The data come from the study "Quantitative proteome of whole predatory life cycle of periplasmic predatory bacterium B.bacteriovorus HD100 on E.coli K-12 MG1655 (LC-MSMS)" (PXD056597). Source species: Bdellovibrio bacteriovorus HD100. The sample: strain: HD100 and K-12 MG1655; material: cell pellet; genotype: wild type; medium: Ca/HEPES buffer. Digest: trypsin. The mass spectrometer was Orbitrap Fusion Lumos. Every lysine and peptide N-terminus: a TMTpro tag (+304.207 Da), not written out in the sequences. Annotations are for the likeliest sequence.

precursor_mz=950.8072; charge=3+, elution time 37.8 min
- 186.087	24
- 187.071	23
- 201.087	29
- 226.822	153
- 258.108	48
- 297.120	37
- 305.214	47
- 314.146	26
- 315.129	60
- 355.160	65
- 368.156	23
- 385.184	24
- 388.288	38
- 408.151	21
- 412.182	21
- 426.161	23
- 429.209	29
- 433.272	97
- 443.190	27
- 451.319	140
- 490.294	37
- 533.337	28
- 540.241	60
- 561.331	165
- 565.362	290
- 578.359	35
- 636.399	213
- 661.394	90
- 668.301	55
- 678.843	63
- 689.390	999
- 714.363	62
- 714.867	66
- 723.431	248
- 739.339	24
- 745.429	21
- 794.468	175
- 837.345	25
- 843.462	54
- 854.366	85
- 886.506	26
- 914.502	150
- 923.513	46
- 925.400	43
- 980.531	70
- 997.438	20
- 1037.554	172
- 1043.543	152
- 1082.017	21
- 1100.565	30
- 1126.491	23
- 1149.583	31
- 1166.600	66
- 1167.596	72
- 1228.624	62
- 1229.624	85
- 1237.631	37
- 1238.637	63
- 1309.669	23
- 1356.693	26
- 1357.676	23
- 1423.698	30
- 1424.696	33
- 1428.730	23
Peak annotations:
451.319: y1+
565.362: y2+
636.399: y3+
723.431: y4+
794.468: y5+
923.513: y6+
980.531: y7+
1037.554: y8+
1166.600: y9+
1237.631: y10+
1423.698: y12+
433.272: b1+
490.294: b2+
561.331: b3+
689.390: b4+
843.462: b6+
914.502: b7+
1043.543: b8+
1100.565: b9+
1228.624: b10+
1356.693: b11+
533.337: a3+
661.394: a4+
886.506: a7+
186.087: int GQ
187.071: int EG
201.087: int AE
258.108: int GAE
297.120: int EGQ-H2O
314.146: int GQQ
315.129: int EGQ
355.160: int PGAE
385.184: int GQQA
412.182: int PGAEG
443.190: int EGQQ
540.241: int PGAEGQ
305.214: intact tag
1167.596: y9+ 13C
1229.624: b10+ 13C
1424.696: y12+ 13C
Best match: QGAQPGAEGQQADAAEGGEASANK
P(correct): 0.99
Could also be: -
Modified residues: only the fixed ones
Calculated mass: 2849.4037 Da
Precursor error: -1.4 ppm
Intensity explained: 80%
Bond coverage: 21 of 23
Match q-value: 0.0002
Measured neutral mass: 2849.400 Da
Order taken from the database: P5-G6, D13-A14